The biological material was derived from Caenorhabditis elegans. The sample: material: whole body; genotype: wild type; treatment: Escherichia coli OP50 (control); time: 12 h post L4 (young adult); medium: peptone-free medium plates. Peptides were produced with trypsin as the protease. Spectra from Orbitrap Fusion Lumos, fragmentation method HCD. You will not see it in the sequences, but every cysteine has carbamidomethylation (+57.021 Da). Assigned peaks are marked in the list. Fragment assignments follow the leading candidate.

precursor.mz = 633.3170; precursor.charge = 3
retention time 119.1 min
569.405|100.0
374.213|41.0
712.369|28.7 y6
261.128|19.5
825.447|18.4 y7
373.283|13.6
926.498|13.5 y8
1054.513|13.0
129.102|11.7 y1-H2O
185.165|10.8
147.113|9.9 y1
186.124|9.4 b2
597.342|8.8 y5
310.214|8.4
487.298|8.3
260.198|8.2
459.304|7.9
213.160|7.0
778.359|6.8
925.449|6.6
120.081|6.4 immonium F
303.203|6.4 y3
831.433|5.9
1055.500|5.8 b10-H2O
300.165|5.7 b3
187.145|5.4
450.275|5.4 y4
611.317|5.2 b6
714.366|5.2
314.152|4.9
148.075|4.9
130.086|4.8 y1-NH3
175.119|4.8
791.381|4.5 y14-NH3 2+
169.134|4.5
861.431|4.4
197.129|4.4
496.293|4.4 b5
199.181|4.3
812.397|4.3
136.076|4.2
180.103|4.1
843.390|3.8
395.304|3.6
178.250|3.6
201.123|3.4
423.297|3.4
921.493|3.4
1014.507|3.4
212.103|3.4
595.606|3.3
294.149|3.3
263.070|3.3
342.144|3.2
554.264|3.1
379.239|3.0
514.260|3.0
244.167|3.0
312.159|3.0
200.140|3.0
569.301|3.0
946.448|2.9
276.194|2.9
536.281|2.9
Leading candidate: GKNPVDVDM[Oxidation]TIDFFGVK
Confidence: high, 99%
Runners-up: -
Modified residues: oxidation on M9; Precursor error: +0.0 ppm; Share of listed intensity explained: 28%; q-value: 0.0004; Observed mass: 1896.929 Da; Order not fixed by the main ion series: G1-K2, P4-V5, V7-M9, G15-V16